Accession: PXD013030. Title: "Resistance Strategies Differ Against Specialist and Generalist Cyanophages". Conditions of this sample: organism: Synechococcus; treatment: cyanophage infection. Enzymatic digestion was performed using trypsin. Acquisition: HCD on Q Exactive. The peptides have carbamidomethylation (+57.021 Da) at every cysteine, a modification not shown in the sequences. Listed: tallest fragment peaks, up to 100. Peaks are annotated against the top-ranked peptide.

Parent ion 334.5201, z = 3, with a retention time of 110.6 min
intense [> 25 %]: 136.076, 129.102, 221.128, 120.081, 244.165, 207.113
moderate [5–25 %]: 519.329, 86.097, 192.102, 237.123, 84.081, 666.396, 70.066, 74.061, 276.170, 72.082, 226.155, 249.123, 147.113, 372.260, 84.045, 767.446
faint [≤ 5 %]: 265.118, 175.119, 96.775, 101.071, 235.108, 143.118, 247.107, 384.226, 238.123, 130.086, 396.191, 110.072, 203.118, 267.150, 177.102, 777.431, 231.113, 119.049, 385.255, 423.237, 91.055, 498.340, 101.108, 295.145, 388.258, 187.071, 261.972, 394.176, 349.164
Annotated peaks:
m/z 147.113: y1 +K
m/z 74.061: y1++
m/z 244.165: y2 +P
m/z 372.260: y3 +K
m/z 519.329: y4 +F
m/z 666.396: y5 +F
m/z 767.446: y6 +T
m/z 384.226: y6++
m/z 235.108: b2 +AY
m/z 129.102: y1-H2O
m/z 130.086: y1-NH3
m/z 226.155: y2-H2O
m/z 207.113: a2
m/z 221.128: internal-TF-CO
m/z 231.113: internal-TF-H2O
m/z 237.123: internal-YT-CO
m/z 247.107: internal-YT-H2O
m/z 249.123: internal-TF
m/z 265.118: internal-YT
m/z 267.150: internal-FF-CO
m/z 276.170: internal-FK
m/z 295.145: internal-FF
m/z 396.191: internal-TFF
m/z 423.237: internal-FFK
m/z 70.066: immonium P
m/z 84.081: immonium K-NH3
m/z 101.108: immonium K
m/z 120.081: immonium F
m/z 136.076: immonium Y
Leading candidate: AYTFFKPK
How sure: 0.99
Calculated monoisotopic mass: 1000.5382 Da
Cleavages seen: 6 of 7
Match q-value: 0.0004